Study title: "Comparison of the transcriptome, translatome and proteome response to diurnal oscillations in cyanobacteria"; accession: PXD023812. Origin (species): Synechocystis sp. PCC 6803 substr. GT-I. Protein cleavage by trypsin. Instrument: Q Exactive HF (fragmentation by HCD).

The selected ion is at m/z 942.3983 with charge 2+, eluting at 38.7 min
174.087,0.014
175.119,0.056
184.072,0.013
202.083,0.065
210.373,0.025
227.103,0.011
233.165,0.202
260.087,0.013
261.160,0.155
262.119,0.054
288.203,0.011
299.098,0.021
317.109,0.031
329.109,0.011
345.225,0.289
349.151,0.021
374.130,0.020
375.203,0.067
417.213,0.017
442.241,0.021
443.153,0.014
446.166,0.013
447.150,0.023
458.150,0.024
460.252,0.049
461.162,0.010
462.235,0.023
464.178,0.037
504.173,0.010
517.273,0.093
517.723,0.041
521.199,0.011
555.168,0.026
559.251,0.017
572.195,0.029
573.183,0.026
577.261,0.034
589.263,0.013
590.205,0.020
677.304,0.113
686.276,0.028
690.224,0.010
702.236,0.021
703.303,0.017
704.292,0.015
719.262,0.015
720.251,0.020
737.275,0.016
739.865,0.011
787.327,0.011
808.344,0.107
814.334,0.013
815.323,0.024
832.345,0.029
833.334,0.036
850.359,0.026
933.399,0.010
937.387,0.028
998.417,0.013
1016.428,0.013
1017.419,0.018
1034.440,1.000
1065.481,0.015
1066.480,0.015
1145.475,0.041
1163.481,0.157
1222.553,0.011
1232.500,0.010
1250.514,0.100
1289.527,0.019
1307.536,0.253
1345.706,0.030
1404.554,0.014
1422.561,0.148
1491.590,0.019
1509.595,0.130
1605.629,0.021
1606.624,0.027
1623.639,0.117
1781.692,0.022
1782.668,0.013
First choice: IFNSDGSEPEMC[Carbamidomethyl]GN[Deamidated]GIR, 0.99
Modified residues: carbamidomethylation on C12 and deamidation on N14; Formula: C76H118N22O30S2; Explained intensity: 87%; Cleavages seen: 15 of 16; Neutral mass: 1882.782 Da; Stretches of unproven order: I1-F2
Identified fragments:
| m/z | ion |
|---|---|
| 175.119 | y_1 |
| 288.203 | y_2 |
| 345.225 | y_3 |
| 460.252 | y_4 |
| 517.273 | y_5 |
| 677.304 | y_6 |
| 808.344 | y_7 |
| 937.387 | y_8 |
| 1034.440 | y_9 |
| 517.723 | y_9^2+ |
| 1163.481 | y_10 |
| 1250.514 | y_11 |
| 1307.536 | y_12 |
| 1422.561 | y_13 |
| 1509.595 | y_14 |
| 1623.639 | y_15 |
| 261.160 | b_2 |
| 375.203 | b_3 |
| 462.235 | b_4 |
| 577.261 | b_5 |
| 850.359 | b_8 |
| 442.241 | y_4-H2O |
| 1016.428 | y_9-H2O |
| 1017.419 | y_9-NH3 |
| 1145.475 | y_10-H2O |
| 1232.500 | y_11-H2O |
| 1289.527 | y_12-H2O |
| 1404.554 | y_13-H2O |
| 1491.590 | y_14-H2O |
| 1605.629 | y_15-H2O |
| 1606.624 | y_15-NH3 |
| 559.251 | b_5-H2O |
| 703.303 | b_7-H2O |
| 704.292 | b_7-NH3 |
| 832.345 | b_8-H2O |
| 833.334 | b_8-NH3 |
| 233.165 | a_2 |
| 933.399 | precursor-H2O^2+ |
| 174.087 | int(NS-CO) |
| 184.072 | int(NS-H2O) |
| 202.083 | int(NS) |
| 227.103 | int(EP) |
| 260.087 | int(SDG) |
| 262.119 | int(FN) |
| 299.098 | int(NSD-H2O) |
| 317.109 | int(NSD) |
| 349.151 | int(FNS) |
| 374.130 | int(NSDG) |
| 464.178 | int(FNSD) |
| 690.224 | int(PEMC[Carbamidomethyl]GN[Deamidated]) |